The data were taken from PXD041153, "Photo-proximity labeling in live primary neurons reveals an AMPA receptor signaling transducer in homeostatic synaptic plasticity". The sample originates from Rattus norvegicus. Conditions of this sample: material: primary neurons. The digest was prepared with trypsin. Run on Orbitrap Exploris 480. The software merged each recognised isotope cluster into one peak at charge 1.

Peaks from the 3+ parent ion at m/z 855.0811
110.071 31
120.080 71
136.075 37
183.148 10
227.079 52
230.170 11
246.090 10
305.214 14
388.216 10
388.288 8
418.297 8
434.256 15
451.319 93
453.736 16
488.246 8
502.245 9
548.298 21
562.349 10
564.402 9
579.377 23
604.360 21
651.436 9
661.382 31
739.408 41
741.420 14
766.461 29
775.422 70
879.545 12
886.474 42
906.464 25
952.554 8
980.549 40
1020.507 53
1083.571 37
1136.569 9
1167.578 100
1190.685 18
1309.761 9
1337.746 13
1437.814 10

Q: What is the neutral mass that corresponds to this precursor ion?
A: Computed: 2562.221 Da. Method: (m/z − 1.00728) × 3.

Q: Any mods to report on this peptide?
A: Yes. Modification(s): a TMTpro tag on the N-terminus, carbamidomethylation on C14 and a TMTpro tag on K16.

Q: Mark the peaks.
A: 120.080 -> imm F, 136.075 -> imm Y, 246.090 -> internal NM, 305.214 -> intact tag, 434.256 -> b1+, 451.319 -> y1+, 548.298 -> b3+, 562.349 -> y2-NH3+, 579.377 -> y2+, 661.382 -> b4+, 739.408 -> y3+, 775.422 -> b5+, 886.474 -> y4+, 906.464 -> b6+, 1020.507 -> b7+, 1136.569 -> y6+, 1167.578 -> b8+

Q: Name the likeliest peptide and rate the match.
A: [TMTpro]-EGGLNMNFMESYFC[Carbamidomethyl]QK[TMTpro] 99%

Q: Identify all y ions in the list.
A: y1, y2, y3, y4 and y6.